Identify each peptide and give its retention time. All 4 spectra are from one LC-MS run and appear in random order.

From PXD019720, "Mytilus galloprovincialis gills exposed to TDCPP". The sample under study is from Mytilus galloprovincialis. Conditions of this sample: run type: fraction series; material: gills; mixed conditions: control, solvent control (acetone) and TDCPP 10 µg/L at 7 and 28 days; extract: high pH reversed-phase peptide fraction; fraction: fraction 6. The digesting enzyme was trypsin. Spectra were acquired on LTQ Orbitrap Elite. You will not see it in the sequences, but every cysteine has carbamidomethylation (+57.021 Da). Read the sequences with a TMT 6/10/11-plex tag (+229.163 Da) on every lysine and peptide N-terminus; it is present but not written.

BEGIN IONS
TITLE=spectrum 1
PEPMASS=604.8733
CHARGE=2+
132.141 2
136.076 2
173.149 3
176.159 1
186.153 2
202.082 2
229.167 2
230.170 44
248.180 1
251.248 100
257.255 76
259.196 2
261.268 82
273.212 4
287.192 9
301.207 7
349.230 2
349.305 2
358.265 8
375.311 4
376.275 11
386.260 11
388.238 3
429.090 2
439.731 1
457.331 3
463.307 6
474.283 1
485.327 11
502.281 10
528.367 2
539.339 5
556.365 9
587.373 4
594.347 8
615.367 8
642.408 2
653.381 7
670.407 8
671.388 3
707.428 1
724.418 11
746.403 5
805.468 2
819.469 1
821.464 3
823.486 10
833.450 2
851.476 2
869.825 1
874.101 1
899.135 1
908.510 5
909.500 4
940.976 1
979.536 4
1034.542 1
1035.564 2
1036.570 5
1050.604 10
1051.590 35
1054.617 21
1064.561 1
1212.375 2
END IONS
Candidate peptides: {"GVVANYK": 0.99}
Fragment matches: cleaved tag = 230.170, y_4 = 724.418, y_1 = 376.275, b_3 = 485.327, b_2 = 386.260, y_5 = 823.486, b_4 = 556.365, b_1 = 287.192, b_5 = 670.407, a_2 = 358.265, y_3 = 653.381, y_2 = 539.339, a_3 = 457.331, Imm-Y = 136.076, a_5 = 642.408, a_4 = 528.367, a_1 = 259.196
Probable co-eluting peptide: ASNIMSK/2 at m/z 604.86, with b_2 = 388.238, y_2 = 463.307, b_3 = 502.281, y_3 = 594.347, b_4 = 615.367, y_4 = 707.428, b_5 = 746.403, y_6 = 908.510
Eluted at 78.2 min

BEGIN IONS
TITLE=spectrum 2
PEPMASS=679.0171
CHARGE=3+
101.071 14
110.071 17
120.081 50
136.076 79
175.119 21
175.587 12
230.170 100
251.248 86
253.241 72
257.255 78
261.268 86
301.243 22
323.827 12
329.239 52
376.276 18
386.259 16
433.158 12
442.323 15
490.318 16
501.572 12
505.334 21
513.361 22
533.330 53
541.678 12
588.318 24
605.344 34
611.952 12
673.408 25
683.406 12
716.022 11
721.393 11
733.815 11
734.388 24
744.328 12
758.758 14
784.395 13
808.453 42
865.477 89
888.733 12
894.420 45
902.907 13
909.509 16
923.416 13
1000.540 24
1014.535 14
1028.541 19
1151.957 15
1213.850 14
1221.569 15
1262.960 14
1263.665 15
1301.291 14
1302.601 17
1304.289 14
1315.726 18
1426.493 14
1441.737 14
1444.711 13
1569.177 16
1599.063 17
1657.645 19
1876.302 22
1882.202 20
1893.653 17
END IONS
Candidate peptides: {"GVFFQGYLCEDNK": 0.98}
Fragment matches: cleaved tag = 230.170, b_6 = 865.477, Imm-Y = 136.076, b_3 = 533.330, Imm-F = 120.081, y_5 = 894.420, b_5 = 808.453, y_3 = 605.344, y_4 = 734.388, a_7 = 1000.540, y_3-17 = 588.318, a_3 = 505.334, b_7 = 1028.541, y_1 = 376.276, b_2 = 386.259, y_2 = 490.318, Imm-Q = 101.071
Eluted at 158.5 min

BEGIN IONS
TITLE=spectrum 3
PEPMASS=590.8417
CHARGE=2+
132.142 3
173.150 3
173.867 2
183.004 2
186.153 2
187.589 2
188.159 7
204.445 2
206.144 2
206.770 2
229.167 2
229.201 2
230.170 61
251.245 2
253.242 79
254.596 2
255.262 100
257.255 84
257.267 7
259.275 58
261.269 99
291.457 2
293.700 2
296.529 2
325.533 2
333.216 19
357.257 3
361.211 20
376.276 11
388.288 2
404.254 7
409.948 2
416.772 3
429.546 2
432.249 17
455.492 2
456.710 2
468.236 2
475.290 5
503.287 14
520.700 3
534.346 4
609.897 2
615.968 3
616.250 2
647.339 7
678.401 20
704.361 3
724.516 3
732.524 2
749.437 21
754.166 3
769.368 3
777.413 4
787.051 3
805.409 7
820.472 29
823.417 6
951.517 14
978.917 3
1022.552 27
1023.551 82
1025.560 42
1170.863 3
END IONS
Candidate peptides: {"MAASGGTK": 0.99}
Fragment matches: cleaved tag = 230.170, y_7 = 820.472, y_6 = 749.437, y_5 = 678.401, b_1 = 361.211, a_1 = 333.216, b_2 = 432.249, b_3 = 503.287, y_1 = 376.276, b_7 = 805.409, b_5 = 647.339, a_2 = 404.254, a_3 = 475.290, y_3 = 534.346, a_7 = 777.413, b_6 = 704.361
Eluted at 46.6 min

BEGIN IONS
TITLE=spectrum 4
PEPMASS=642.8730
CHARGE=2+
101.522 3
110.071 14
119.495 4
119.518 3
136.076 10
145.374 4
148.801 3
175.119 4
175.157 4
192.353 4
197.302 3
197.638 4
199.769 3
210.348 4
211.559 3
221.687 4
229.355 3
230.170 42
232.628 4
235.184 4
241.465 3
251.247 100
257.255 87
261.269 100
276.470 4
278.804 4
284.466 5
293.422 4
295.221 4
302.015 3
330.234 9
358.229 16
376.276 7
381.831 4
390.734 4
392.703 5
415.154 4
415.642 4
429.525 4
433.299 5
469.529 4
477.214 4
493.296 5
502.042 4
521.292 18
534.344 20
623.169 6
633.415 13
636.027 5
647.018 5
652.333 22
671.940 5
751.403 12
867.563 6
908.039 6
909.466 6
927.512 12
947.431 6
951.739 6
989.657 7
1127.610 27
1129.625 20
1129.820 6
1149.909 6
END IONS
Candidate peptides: {"QYMVTGK": 0.99}
Fragment matches: cleaved tag = 230.170, b_3 = 652.333, y_3 = 534.344, b_2 = 521.292, b_1 = 358.229, y_4 = 633.415, y_6 = 927.512, b_4 = 751.403, Imm-Y = 136.076, a_1 = 330.234, y_1 = 376.276, b_6 = 909.466, a_2 = 493.296, y_2 = 433.299
Eluted at 85.0 min